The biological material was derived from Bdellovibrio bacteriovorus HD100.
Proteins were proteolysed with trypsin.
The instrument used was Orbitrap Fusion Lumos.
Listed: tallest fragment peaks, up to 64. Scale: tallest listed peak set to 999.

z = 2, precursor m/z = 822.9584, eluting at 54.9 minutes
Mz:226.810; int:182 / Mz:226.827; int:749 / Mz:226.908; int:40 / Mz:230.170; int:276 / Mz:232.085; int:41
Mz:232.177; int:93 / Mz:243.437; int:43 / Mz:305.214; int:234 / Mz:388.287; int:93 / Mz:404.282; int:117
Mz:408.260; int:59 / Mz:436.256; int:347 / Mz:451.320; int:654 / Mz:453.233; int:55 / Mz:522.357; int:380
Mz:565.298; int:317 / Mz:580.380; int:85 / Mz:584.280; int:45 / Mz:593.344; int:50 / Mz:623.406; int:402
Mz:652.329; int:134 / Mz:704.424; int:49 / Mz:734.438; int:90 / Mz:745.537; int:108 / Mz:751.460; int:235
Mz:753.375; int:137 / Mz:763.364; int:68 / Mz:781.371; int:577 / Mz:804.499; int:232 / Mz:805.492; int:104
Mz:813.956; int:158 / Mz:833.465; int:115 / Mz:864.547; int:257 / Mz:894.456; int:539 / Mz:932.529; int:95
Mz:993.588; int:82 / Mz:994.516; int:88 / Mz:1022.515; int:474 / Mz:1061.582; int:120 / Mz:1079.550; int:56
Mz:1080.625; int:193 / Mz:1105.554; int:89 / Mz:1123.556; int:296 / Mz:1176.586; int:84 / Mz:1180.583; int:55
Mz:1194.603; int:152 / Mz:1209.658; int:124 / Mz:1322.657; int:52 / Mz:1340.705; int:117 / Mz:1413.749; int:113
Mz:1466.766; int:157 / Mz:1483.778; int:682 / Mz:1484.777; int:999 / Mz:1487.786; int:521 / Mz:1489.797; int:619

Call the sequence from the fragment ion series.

At charge 2+, a precursor m/z of 822.9584 gives a neutral mass of 1643.902 Da.

Starting from water plus a proton (19.018), the y series reads from the C-terminus:
y1 451.320: +432.302 = K(+304.21)
y2 522.357: +71.037 = A
y3 623.406: +101.049 = T
y4 751.460: +128.054 = Q
y5 864.547: +113.087 = L/I
y6 993.588: +129.041 = E
y7 1080.625: +87.037 = S
y8 1209.658: +129.033 = E
From: last y ion; to: whole peptide (MH+); difference: 435.25 = M with the terminal +304.21

From the N-terminus, the b series, with one proton (1.007) as its origin:
b1 436.256: +435.249 = M with the terminal +304.21
b2 565.298: +129.042 = E
b3 652.329: +87.031 = S
b4 781.371: +129.042 = E
b5 894.456: +113.085 = L/I
b6 1022.515: +128.059 = Q
b7 1123.556: +101.041 = T
b8 1194.603: +71.047 = A
Spacing between the final b ion and MH+ minus water: 432.30 = K(+304.21)

(tmtpro)-MESELQTAK(tmtpro) is the matched peptide, and its calculated mass is 1643.905 Da. Telling L from I takes more than these masses.

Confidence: secure, 99%
Peak annotations:
305.21	cleaved tag
408.26	a1+
436.26	b1+
451.32	y1+
522.36	y2+
565.30	b2+
623.41	y3+
652.33	b3+
734.44	y4-NH3+
751.46	y4+
753.38	a4+
763.36	b4-H2O+
781.37	b4+
813.96	precursor-H2O++
864.55	y5+
894.46	b5+
993.59	y6+
994.52	a6+
1022.52	b6+
1080.63	y7+
1105.55	b7-H2O+
1123.56	b7+
1176.59	b8-H2O+
1194.60	b8+
1209.66	y8+